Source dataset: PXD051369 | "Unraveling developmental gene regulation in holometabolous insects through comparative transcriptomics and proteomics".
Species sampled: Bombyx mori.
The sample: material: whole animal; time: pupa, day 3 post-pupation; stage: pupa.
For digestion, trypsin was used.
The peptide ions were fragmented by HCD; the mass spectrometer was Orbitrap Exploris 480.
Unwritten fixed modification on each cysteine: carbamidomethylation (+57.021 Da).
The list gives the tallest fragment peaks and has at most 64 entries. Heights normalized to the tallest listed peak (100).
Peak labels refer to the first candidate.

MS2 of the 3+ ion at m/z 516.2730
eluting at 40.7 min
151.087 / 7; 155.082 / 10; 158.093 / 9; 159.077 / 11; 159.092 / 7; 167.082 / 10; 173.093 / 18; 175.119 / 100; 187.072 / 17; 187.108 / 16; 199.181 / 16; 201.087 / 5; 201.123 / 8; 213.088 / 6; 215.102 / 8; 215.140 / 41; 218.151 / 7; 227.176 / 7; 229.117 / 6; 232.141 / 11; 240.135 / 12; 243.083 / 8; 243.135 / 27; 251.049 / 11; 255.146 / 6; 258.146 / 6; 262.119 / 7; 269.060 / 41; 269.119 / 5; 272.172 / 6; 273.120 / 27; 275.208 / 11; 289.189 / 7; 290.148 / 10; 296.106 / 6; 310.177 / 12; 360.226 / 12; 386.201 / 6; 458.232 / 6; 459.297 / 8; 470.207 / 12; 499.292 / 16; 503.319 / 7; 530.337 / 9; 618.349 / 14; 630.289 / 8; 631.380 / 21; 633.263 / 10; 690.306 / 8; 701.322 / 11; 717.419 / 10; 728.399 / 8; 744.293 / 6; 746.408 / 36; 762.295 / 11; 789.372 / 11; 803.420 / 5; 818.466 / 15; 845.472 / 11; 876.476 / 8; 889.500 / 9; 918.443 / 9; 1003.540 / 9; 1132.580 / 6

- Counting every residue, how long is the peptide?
  The peptide is 14 residues long.

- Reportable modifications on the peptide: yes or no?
  Negative.

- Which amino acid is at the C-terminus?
  Lysine [K].

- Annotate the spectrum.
  a2 (215.140), b2 (243.135), y2 (275.208), y4 (503.319), y5 (618.349), y6 (717.419), y7 (818.466), y8 (889.500), y9 (1003.540), y10 (1132.580)

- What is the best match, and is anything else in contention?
  LETAENATVDVEKK
Est. probability: 99%
Other possibilities: none

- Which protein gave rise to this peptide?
  Nesprin-1 (A0A8R2LZE5), residues 7717 to 7730 (other genes whose proteins hold it: 8).